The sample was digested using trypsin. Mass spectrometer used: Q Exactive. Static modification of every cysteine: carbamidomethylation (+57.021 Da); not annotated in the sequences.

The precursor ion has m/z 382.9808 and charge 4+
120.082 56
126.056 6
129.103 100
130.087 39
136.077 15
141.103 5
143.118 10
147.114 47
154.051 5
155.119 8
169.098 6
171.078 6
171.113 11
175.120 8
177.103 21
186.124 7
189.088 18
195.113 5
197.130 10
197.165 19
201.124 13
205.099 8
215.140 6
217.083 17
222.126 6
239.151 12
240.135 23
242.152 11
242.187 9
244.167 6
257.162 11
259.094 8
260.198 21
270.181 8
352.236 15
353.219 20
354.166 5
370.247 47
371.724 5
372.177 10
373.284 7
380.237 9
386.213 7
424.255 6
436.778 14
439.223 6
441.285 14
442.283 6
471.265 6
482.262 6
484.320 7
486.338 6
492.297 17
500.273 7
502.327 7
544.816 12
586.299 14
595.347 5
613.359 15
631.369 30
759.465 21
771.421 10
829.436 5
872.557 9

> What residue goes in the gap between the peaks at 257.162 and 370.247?
The spacing comes out at 113.085. That corresponds to leucine or isoleucine (L/I), residue mass 113.084.

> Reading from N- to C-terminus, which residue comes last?
Lysine [K].

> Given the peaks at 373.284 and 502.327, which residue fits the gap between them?
Delta = 129.043; match: glutamate (E) (residue mass 129.043).

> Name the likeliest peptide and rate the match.
KQLASELKEELLK
Assignment confidence: very high

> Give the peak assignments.
y1-H2O (129.103) | y1-NH3 (130.087) | y1 (147.114) | internal SE-CO (189.088) | internal SE (217.083) | b2-H2O (239.151) | b2-NH3 (240.135) | internal QL (242.152) | y2-H2O (242.187) | b2 (257.162) | internal EE (259.094) | y2 (260.198) | b3-H2O (352.236) | b3-NH3 (353.219) | internal EEL-H2O (354.166) | b3 (370.247) | y6-NH3++ (371.724) | internal EEL (372.177) | y3 (373.284) | y6++ (380.237) | b10+++ (386.213) | b4-NH3 (424.255) | y7++ (436.778) | b4 (441.285) | y4-H2O (484.320) | y8-H2O++ (492.297) | internal ELKE (500.273) | y4 (502.327) | y9++ (544.816) | y5-H2O (613.359) | y5 (631.369) | y6 (759.465) | y7 (872.557)

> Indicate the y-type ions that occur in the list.
y1, y2, y3, y4, y5, y6, y7 and y9.

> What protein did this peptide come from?
Puromycin-sensitive aminopeptidase (MPA1, Q8H0S9), residues 658 to 670; the same sequence is also encoded elsewhere (other genes: 3).

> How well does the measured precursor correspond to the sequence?
From the calculated m/z, 382.9791, an error of +4.5 ppm follows.